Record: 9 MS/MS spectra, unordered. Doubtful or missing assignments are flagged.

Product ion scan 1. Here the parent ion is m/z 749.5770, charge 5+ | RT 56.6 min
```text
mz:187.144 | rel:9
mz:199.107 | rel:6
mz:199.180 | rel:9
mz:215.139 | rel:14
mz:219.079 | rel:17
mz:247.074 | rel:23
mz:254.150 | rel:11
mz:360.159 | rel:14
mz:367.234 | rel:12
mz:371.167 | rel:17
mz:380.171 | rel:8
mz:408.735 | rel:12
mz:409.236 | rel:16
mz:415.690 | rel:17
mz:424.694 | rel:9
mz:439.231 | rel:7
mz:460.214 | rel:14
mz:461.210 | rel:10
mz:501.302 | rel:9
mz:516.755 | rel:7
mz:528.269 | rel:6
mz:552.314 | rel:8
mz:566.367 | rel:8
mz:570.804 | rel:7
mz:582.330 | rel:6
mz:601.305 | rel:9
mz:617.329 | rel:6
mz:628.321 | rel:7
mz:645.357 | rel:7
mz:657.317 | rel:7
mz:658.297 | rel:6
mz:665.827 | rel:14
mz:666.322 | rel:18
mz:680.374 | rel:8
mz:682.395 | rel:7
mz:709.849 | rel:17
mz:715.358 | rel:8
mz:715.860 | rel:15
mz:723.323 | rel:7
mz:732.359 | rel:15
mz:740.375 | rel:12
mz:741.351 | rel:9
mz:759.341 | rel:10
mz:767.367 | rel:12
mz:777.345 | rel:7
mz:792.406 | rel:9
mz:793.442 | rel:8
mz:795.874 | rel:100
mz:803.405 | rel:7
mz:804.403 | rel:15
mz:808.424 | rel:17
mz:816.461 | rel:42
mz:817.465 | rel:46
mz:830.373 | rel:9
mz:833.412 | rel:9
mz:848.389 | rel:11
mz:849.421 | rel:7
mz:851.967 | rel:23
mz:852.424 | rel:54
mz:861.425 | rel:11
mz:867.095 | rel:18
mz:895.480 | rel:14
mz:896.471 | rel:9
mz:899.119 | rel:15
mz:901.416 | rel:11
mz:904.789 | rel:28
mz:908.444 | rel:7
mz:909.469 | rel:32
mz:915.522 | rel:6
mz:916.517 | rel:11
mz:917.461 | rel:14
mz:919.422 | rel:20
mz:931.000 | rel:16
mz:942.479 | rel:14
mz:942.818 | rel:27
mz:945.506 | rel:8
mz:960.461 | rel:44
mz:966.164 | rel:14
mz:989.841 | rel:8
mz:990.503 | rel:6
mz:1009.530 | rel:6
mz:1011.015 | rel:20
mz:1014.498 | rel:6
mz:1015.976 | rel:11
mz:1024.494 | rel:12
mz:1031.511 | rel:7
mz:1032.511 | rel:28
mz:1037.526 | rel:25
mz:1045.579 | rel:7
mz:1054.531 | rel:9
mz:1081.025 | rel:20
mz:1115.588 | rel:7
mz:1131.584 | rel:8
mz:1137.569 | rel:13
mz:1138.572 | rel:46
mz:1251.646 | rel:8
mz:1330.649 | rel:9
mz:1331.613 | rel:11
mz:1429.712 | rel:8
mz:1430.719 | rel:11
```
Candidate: LTC[Propionamide]ADTTAALLTSHLLQSEIGDYDETLDREHLK
Probability correct: 60%
Close rivals: something unlisted (40%)
Marked peaks: a2 (187.144) | b2 (215.139) | internal LTSH (439.231) | b4 (460.214) | y9(2+) (570.804) | y10(2+) (628.321) | b6-H2O (658.297) | y5 (682.395) | y11(2+) (709.849) | b7-H2O (759.341) | y12(2+) (767.367) | b7 (777.345) | b15(2+) (792.406) | y13(2+) (795.874) | y20(3+) (804.403) | b8-H2O (830.373) | y21(3+) (833.412) | b8 (848.389) | y14(2+) (852.424) | y22(3+) (867.095) | b9-H2O (901.416) | y23(3+) (904.789) | b9 (919.422) | y24(3+) (942.479) | y24(3+)+i (942.818) | y16(2+) (960.461) | y25(3+) (966.164) | y26(3+) (989.841) | b10-H2O (1014.498) | y17-NH3(2+) (1015.976) | y17(2+) (1024.494) | b10 (1032.511) | y18(2+) (1081.025) | y19(2+) (1137.569)

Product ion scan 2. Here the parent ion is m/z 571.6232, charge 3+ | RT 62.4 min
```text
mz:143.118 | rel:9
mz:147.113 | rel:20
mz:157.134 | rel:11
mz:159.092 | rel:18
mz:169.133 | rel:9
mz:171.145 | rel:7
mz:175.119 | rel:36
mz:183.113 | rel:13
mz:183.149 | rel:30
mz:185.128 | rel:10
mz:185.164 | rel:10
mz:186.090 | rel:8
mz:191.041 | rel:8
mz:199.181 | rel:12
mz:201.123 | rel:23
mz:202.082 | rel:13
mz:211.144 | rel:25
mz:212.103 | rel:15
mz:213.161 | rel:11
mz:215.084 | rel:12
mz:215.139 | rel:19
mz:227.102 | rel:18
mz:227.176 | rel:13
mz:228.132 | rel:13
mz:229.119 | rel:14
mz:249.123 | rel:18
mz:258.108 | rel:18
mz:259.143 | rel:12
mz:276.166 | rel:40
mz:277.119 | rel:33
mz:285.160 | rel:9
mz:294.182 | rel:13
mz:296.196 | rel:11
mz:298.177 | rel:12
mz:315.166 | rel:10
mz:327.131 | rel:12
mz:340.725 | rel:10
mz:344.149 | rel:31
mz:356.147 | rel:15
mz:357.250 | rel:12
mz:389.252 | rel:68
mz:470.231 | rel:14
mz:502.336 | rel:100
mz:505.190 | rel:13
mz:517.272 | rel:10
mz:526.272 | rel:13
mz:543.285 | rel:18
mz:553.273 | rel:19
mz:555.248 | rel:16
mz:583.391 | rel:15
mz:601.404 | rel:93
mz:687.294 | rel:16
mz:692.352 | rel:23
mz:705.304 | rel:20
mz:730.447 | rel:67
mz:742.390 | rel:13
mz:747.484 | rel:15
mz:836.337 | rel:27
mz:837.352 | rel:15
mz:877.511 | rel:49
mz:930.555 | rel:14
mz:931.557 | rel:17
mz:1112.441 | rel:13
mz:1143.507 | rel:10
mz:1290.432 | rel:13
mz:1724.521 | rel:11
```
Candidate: LC[Propionamide]C[Carbamidomethyl]GLSMFEVILTR
Probability correct: 65%
Close rivals: something unlisted (35%)
Marked peaks: y1 (175.119) | internal LS-H2O (183.113) | internal VI-CO (185.164) | internal IL-CO (199.181) | internal LS (201.123) | internal VI (213.161) | internal LT (215.139) | internal IL (227.176) | internal EV (229.119) | internal FE-CO (249.123) | y2-NH3 (259.143) | y2 (276.166) | internal FE (277.119) | y3 (389.252) | y4 (502.336) | b4 (505.190) | y5-H2O (583.391) | y5 (601.404) | b6-H2O (687.294) | b6 (705.304) | y6 (730.447) | b7 (836.337) | y7 (877.511) | b9 (1112.441)

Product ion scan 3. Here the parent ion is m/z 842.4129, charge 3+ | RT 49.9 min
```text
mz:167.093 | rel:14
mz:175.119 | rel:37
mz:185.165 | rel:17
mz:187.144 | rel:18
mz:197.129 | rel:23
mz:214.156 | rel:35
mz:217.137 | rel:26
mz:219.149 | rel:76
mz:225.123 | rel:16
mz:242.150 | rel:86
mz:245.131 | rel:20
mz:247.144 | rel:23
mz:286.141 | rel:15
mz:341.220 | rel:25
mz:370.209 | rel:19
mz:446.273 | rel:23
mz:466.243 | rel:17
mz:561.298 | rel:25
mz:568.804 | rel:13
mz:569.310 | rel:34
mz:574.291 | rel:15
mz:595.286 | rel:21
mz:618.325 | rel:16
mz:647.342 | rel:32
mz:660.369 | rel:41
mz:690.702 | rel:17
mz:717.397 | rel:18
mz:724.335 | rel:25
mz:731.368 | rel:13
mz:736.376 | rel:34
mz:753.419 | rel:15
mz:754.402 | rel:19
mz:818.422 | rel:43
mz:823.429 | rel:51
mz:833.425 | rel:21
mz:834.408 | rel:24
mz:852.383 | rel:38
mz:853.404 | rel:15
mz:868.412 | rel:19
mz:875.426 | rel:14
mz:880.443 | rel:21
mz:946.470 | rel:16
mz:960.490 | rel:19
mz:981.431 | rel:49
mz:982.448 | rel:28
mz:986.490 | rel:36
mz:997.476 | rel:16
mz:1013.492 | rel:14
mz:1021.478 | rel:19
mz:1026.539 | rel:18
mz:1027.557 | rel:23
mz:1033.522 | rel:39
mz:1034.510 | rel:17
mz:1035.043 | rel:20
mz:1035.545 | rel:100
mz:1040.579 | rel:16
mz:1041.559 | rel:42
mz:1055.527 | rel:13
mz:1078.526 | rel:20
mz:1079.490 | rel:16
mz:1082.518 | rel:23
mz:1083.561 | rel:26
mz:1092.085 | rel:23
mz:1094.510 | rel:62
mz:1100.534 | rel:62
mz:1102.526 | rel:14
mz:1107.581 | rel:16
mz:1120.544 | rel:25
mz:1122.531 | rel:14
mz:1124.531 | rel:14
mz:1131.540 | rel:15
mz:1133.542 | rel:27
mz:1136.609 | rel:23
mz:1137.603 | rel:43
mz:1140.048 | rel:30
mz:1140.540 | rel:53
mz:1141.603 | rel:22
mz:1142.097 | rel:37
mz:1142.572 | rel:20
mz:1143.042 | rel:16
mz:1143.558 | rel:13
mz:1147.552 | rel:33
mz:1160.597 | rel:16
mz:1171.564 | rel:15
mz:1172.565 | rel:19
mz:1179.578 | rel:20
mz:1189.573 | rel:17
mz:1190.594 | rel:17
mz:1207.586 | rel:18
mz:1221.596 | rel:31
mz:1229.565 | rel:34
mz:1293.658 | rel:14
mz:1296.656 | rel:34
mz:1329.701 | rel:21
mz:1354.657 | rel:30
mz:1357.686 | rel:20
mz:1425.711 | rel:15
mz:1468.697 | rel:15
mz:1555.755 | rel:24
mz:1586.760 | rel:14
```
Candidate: FVDGLMIH[Carbamidomethyl]SGDPVNYYVDTAVR
Probability correct: 45%
Close rivals: FVDGLM[Carbamidomethyl]IHSGDPVNYYVDTAVR (20%); something unlisted (35%)
Marked peaks for the first candidate: y1 (175.119) | a2 (219.149) | b2 (247.144) | internal DGL (286.141) | y4 (446.273) | y5 (561.298) | y6 (660.369) | y7 (823.429) | y15(2+) (875.426) | y8 (986.490) | y17(2+) (997.476) | y19(2+) (1082.518) | y9 (1100.534) | y20-NH3(2+) (1131.540) | y20(2+) (1140.048) | y20(2+)+i (1140.540) | y21(2+) (1189.573) | b11 (1229.565) | y11 (1296.656) | y13 (1468.697) | y14 (1555.755)

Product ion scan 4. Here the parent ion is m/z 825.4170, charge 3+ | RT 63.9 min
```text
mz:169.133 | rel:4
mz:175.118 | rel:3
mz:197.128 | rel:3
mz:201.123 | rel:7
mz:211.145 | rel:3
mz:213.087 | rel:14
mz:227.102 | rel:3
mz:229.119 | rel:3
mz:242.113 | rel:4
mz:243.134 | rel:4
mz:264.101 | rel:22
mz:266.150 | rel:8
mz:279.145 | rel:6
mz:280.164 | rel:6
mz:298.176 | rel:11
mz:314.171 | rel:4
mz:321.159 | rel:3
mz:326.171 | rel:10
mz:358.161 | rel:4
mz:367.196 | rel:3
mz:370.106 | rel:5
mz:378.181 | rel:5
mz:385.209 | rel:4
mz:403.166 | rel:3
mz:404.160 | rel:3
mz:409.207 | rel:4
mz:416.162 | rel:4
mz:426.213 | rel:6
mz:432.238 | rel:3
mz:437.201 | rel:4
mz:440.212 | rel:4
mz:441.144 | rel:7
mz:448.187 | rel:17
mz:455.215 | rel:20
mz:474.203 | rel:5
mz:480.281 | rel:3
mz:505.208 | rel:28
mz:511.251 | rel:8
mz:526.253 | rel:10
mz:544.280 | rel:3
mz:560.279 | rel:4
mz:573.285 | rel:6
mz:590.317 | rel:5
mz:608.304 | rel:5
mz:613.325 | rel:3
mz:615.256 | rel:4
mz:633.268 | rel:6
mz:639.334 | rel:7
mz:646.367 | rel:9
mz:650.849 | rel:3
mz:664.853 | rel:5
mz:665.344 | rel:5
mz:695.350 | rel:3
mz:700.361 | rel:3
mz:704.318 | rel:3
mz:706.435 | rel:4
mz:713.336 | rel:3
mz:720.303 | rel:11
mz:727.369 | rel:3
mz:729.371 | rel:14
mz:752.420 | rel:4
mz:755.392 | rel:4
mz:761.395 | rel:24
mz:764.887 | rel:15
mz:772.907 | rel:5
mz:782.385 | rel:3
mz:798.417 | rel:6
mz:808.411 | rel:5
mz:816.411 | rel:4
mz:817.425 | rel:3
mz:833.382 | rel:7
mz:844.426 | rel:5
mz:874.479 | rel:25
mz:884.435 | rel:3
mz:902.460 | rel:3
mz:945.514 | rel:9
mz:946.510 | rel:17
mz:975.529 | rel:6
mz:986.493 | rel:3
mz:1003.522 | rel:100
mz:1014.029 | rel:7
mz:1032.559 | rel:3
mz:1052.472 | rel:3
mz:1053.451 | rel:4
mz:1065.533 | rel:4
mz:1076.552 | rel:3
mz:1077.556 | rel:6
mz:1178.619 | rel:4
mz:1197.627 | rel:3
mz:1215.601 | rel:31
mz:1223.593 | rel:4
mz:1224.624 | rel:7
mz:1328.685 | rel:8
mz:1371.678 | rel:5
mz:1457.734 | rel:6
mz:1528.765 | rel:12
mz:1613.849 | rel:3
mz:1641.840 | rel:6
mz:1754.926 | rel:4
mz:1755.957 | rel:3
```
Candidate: RFQTIDIEPDIEALLSQGPSC[Propionamide]A
Probability correct: 75%
Close rivals: something unlisted (25%)
Marked peaks: internal LS (201.123) | internal PD (213.087) | internal EP (227.102) | internal ID (229.119) | internal GPS (242.113) | internal IE (243.134) | y2 (264.101) | internal IEA (314.171) | internal PDI (326.171) | internal DIE (358.161) | internal GPSC[Propionamide] (416.162) | b3 (432.238) | y4 (448.187) | internal DIEP (455.215) | y5 (505.208) | internal PDIEA (526.253) | b10(2+) (608.304) | y6-H2O (615.256) | y6 (633.268) | internal PDIEAL (639.334) | b5 (646.367) | b11(2+) (664.853) | y7 (720.303) | b12(2+) (729.371) | b6 (761.395) | b13(2+) (764.887) | y8 (833.382) | b7 (874.479) | a8 (975.529) | b8-NH3 (986.493) | b8 (1003.522) | b18(2+) (1014.029) | b10 (1215.601) | b11 (1328.685) | b12 (1457.734) | b13 (1528.765) | a14 (1613.849) | b14 (1641.840) | b15 (1754.926)

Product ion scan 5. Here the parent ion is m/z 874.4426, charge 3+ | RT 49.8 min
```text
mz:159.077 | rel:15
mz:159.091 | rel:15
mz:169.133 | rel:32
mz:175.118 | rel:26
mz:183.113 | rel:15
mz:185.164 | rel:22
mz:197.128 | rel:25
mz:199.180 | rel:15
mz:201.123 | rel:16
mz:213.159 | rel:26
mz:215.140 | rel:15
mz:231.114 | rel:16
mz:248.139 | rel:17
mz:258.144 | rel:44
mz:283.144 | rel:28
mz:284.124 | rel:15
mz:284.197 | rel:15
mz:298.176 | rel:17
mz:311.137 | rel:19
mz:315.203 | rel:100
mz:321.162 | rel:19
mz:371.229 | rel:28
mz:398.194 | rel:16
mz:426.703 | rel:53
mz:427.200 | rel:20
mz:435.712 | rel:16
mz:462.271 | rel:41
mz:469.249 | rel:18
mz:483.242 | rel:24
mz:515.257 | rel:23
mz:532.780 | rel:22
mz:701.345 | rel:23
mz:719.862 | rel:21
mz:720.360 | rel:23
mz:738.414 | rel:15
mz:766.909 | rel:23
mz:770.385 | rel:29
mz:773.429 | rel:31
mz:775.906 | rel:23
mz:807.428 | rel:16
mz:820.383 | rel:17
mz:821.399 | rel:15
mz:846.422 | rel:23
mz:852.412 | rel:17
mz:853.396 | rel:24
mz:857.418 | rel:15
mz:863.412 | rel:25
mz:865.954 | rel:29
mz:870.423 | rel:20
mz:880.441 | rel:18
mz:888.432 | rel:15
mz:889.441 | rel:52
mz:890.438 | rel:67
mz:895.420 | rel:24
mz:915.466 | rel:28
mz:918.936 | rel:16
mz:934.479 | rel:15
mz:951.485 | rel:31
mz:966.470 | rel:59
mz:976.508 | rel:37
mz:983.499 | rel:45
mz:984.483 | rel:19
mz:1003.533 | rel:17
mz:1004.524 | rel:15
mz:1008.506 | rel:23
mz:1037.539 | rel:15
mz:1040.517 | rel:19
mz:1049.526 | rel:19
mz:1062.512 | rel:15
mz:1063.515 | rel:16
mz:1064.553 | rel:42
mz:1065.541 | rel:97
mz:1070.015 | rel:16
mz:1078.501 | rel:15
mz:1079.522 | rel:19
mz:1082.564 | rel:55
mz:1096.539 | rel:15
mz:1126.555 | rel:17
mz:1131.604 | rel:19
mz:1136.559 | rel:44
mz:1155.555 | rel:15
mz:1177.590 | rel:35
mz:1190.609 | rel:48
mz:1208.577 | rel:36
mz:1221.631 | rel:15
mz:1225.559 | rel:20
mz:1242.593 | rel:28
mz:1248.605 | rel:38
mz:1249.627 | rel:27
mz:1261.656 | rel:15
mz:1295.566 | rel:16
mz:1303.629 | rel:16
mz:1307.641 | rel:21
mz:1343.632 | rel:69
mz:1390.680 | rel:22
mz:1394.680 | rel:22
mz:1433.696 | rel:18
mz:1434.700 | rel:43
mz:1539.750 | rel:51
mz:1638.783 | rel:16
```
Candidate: QFASLEHGIVPVTSDC[Propionamide]QYLFPAK
Probability correct: 40%
Close rivals: something unlisted (60%)
Marked peaks: y2-NH3 (201.123) | a2 (248.139) | y3-NH3 (298.176) | y3 (315.203) | b7-H2O(2+) (398.194) | b8-H2O(2+) (426.703) | b8-NH3(2+) (427.200) | b8(2+) (435.712) | y4 (462.271) | b9-H2O(2+) (483.242) | b10-H2O(2+) (532.780) | y6 (738.414) | y13(2+) (770.385) | b8-H2O (852.412) | b8-NH3 (853.396) | b8 (870.423) | b9-NH3 (966.470) | b9 (983.499) | y8 (1040.517) | b10-H2O (1064.553) | b10-NH3 (1065.541) | b10 (1082.564) | y9 (1155.555) | y10-NH3 (1225.559) | y10 (1242.593) | b12-NH3 (1261.656) | y11 (1343.632) | y13 (1539.750)

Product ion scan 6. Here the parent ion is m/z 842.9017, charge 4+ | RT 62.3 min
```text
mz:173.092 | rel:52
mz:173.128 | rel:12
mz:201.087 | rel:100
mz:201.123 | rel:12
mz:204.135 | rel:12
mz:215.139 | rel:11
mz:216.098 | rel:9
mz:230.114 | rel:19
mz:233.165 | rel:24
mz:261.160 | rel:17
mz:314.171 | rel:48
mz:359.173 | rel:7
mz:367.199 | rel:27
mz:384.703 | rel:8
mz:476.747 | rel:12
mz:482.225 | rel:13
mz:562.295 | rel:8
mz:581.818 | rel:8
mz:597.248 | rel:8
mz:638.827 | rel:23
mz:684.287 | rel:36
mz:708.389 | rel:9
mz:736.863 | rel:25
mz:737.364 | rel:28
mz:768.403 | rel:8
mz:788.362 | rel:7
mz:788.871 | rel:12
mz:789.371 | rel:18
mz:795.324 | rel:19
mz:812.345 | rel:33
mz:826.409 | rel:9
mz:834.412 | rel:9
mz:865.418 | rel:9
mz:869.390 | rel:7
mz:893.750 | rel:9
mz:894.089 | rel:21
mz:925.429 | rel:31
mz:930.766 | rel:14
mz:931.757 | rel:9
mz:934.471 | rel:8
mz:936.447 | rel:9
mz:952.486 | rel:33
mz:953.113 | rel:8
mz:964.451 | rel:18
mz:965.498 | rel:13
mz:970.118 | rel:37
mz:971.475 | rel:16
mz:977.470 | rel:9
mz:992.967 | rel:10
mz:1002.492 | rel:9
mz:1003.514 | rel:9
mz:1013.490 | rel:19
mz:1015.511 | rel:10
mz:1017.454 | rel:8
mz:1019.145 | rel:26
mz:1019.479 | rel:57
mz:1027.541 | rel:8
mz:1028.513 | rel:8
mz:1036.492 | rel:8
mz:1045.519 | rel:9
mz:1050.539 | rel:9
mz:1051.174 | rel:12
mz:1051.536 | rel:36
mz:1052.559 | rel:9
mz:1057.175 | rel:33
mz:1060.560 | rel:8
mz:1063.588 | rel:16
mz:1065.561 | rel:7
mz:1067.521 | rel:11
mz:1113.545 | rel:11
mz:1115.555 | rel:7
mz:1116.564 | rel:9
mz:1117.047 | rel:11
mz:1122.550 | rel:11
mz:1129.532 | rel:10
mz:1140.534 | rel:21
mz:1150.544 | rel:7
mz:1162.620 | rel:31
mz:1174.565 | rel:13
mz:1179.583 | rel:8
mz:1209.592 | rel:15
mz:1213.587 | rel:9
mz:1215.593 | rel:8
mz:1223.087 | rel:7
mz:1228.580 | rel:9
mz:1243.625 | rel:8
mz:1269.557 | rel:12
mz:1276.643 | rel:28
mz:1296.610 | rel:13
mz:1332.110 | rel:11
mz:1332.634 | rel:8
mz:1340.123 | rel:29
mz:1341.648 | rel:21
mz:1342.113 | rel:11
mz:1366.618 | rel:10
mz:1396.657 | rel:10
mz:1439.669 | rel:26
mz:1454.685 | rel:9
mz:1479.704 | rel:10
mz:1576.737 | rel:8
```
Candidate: AELFTQSC[Propionamide]ADLDKWLHGLESQIQSDDYGK
Probability correct: 70%
Close rivals: something unlisted (30%)
Marked peaks: a2 (173.092) | b2 (201.087) | y2 (204.135) | b3 (314.171) | y3 (367.199) | y4 (482.225) | b5 (562.295) | y5 (597.248) | y6 (684.287) | y14(2+) (788.871) | y14(2+)+i (789.371) | y7-NH3 (795.324) | y7 (812.345) | y23(3+) (893.750) | y23(3+)+i (894.089) | y8 (925.429) | y24(3+) (936.447) | y25(3+) (970.118) | y17(2+) (1002.492) | y26(3+) (1019.145) | y26(3+)+i (1019.479) | y19(2+) (1116.564) | y10 (1140.534) | y21(2+) (1209.592) | b21-H2O(2+) (1213.587) | y11 (1269.557) | y22(2+) (1296.610) | y23(2+) (1340.123) | y13 (1439.669) | y25(2+) (1454.685) | y14 (1576.737)

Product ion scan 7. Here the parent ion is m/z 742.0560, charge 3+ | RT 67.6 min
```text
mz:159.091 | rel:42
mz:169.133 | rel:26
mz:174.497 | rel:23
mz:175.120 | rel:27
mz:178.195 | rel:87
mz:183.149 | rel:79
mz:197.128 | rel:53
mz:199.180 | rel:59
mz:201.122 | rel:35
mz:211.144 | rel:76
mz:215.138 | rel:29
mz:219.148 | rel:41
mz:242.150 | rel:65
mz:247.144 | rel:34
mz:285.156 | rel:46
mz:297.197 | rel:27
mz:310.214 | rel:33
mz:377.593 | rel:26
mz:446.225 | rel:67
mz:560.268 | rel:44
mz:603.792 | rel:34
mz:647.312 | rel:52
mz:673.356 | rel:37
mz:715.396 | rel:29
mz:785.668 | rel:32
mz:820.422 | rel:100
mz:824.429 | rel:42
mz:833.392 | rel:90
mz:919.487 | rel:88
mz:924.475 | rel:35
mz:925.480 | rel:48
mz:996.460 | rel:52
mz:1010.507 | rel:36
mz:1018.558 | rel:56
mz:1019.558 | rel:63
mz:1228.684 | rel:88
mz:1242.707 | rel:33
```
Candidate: [Carbamidomethyl]-LNYAQWYPIVVFLNPDSK
Probability correct: 55%
Close rivals: something unlisted (45%)
Marked peaks: W immonium (159.091) | internal PI-CO (183.149) | internal PI (211.144) | internal VF-CO (219.148) | internal VF (247.144) | b2 (285.156) | internal PIV (310.214) | y4 (446.225) | y5 (560.268) | b5 (647.312) | y6 (673.356) | y7 (820.422) | b6 (833.392) | y8 (919.487) | b7 (996.460) | y9 (1018.558) | y9+i (1019.558) | y11 (1228.684)

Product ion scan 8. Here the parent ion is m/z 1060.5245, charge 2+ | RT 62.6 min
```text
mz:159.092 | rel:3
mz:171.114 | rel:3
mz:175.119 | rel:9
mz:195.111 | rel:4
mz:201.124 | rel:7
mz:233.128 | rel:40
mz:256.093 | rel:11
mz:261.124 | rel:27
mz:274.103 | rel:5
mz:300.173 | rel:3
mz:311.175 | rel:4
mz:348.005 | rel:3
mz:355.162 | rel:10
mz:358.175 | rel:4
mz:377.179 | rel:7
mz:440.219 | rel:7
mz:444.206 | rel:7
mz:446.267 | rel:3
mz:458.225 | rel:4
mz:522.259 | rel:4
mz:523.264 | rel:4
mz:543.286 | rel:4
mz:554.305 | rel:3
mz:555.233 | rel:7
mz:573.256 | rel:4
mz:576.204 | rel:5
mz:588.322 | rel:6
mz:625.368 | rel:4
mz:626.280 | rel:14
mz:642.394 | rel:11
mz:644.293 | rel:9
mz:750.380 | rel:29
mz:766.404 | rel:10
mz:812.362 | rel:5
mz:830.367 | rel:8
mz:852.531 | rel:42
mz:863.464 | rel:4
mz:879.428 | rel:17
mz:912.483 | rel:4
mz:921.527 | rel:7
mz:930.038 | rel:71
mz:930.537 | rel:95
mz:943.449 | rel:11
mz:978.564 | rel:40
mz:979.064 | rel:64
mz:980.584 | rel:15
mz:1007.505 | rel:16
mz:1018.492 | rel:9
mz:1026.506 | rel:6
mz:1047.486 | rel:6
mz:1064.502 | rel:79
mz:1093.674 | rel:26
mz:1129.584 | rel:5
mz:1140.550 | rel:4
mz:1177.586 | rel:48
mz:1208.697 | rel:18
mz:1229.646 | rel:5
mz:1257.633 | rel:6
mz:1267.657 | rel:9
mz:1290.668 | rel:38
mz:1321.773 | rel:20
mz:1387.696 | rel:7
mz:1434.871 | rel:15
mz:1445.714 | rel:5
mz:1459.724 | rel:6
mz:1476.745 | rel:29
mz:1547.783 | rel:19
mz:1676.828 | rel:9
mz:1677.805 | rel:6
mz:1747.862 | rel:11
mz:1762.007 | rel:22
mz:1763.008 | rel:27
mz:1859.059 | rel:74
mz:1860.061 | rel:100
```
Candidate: DASVAEAWLLGQEPYLS[Formyl]SR
Probability correct: 45%
Close rivals: DASVAEAWLLGQEPYLSS[Formyl]R (45%)
Marked peaks for the first candidate: W immonium (159.092) | y1 (175.119) | b3-H2O (256.093) | b3 (274.103) | b4-H2O (355.162) | y3 (377.179) | b5 (444.206) | b6-H2O (555.233) | b6 (573.256) | b7-H2O (626.280) | b7 (644.293) | y6 (750.380) | b8-H2O (812.362) | b8 (830.367) | y7 (879.428) | b9 (943.449) | y9-NH3 (1047.486) | y9 (1064.502) | y10 (1177.586) | y11 (1290.668) | y12-NH3 (1459.724) | y12 (1476.745) | y13 (1547.783) | y14 (1676.828) | y15 (1747.862)

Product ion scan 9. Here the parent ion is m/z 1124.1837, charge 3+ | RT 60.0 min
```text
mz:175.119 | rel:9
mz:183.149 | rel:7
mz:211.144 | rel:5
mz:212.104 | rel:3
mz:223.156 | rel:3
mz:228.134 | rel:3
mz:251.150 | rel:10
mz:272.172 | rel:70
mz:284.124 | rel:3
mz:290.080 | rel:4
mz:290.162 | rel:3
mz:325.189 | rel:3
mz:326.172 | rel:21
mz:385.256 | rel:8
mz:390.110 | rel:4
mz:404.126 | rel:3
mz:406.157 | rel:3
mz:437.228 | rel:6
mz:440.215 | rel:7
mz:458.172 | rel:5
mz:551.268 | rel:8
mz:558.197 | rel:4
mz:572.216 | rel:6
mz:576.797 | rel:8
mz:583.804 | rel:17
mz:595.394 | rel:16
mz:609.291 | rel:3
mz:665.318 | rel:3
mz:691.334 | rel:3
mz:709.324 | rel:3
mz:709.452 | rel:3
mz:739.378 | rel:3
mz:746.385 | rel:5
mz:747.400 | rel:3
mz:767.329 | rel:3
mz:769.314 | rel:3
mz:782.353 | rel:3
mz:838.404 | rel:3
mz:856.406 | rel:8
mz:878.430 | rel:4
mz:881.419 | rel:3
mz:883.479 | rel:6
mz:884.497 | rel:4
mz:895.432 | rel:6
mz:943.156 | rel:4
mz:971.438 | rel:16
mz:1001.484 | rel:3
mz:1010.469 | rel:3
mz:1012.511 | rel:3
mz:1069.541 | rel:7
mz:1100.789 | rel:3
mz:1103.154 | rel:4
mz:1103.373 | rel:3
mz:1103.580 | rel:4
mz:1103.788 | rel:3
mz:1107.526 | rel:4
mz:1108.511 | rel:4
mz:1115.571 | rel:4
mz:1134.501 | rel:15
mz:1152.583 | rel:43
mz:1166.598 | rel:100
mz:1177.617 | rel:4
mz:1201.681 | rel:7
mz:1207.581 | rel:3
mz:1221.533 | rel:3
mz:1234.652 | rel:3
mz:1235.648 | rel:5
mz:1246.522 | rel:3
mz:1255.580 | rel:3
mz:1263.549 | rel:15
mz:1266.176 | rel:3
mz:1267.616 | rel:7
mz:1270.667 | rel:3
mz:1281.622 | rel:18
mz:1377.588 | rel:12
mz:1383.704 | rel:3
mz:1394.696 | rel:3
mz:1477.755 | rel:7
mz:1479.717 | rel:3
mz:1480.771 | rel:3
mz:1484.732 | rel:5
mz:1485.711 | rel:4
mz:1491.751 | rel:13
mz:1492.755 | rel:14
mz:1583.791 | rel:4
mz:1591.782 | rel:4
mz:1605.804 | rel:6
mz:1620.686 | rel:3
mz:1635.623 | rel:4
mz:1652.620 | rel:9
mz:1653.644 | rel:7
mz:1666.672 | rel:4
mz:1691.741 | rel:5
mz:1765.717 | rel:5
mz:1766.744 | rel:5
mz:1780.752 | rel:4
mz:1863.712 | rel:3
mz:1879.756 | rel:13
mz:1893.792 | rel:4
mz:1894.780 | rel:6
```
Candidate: HLWNGTFDYENC[Carbamidomethyl]DINPLDPGEC[Propionamide]NPLIPR
Probability correct: 75%
Close rivals: something unlisted (25%)
Marked peaks: y1 (175.119) | internal PL-CO (183.149) | internal PL (211.144) | internal NP (212.104) | a2 (223.156) | internal IN (228.134) | b2 (251.150) | y2 (272.172) | internal PGE (284.124) | internal INP (325.189) | internal PLD (326.172) | y3 (385.256) | internal NC[Carbamidomethyl]D (390.110) | internal ENC[Carbamidomethyl] (404.126) | b3 (437.228) | internal DINP (440.215) | internal PGEC[Propionamide] (458.172) | b4 (551.268) | internal PGEC[Propionamide]N (572.216) | y10(2+) (583.804) | y5 (595.394) | internal PLDPGE (609.291) | b6-H2O (691.334) | y13(2+) (746.385) | b12(2+) (769.314) | b7-H2O (838.404) | b7 (856.406) | y7 (883.479) | b8 (971.438) | y8 (1012.511) | y9 (1069.541) | b9 (1134.501) | y10 (1166.598) | b10-NH3 (1246.522) | b10 (1263.549) | y11 (1281.622) | b11 (1377.588) | y12 (1394.696) | y13 (1491.751) | y13+i (1492.755) | y14 (1605.804) | b13-NH3 (1635.623) | b13 (1652.620) | b14 (1765.717) | b15 (1879.756)

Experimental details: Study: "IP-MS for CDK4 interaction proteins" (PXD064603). Sample from Homo sapiens. Conditions of this sample: strain: HEK-293T; material: cells; genotype: Flag-CDK4 overexpression; treatment: anti-Flag immunoprecipitation; time: 48 h after transfection; extract: Flag M2-agarose pull-down, SDS-PAGE. The digestion used trypsin. Instrument: Orbitrap Fusion Lumos, HCD.